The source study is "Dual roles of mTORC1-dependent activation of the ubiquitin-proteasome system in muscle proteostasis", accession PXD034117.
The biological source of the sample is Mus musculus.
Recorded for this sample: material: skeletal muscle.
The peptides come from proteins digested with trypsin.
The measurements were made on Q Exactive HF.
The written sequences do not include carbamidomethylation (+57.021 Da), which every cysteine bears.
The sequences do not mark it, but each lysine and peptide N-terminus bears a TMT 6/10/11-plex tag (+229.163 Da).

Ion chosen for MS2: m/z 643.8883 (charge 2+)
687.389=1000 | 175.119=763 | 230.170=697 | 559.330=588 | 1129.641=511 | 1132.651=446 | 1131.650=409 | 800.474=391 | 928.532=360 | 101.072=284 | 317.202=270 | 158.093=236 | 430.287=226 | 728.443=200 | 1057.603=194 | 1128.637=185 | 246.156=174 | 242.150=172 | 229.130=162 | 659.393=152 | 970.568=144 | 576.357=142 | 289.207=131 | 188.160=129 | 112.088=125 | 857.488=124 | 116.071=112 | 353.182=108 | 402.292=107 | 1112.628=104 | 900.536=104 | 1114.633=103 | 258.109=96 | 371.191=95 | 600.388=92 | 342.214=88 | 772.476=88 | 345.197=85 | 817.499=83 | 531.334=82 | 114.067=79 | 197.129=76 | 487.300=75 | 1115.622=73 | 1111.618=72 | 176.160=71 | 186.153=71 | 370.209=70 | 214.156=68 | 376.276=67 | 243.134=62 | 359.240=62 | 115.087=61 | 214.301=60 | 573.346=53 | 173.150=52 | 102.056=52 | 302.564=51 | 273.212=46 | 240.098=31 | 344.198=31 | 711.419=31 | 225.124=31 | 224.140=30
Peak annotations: 175.119 y1 | 246.156 y2 | 359.240 y3 | 487.300 y4 | 600.388 y5 | 728.443 y6 | 857.488 y7 | 970.568 y8 | 317.202 b1 | 430.287 b2 | 559.330 b3 | 687.389 b4 | 800.474 b5 | 928.532 b6 | 158.093 y1-NH3 | 229.130 y2-NH3 | 342.214 y3-NH3 | 711.419 y6-NH3 | 289.207 a1 | 402.292 a2 | 531.334 a3 | 659.393 a4 | 772.476 a5 | 900.536 a6 | 214.156 internal QL-CO | 225.124 internal LE-H2O | 240.098 internal EQ-H2O | 242.150 internal QL | 243.134 internal LE | 258.109 internal EQ | 353.182 internal LEQ-H2O | 370.209 internal QLQ | 371.191 internal LEQ | 101.072 imm Q | 102.056 imm E | 112.088 imm R-NH3 | 230.170 whole tag
First choice: SLEQLQLAR
Estimated confidence: near certain, 99%
Mods: only the fixed ones
Chemical formula: C53[13C]4H100N15[15N]O17
Theoretical neutral mass: 1285.7557 Da
Explained intensity: 69%
Cleavages seen: 8 of 8
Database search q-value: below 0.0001
Protein's organism: Mus musculus
Order not fixed by the main ion series: none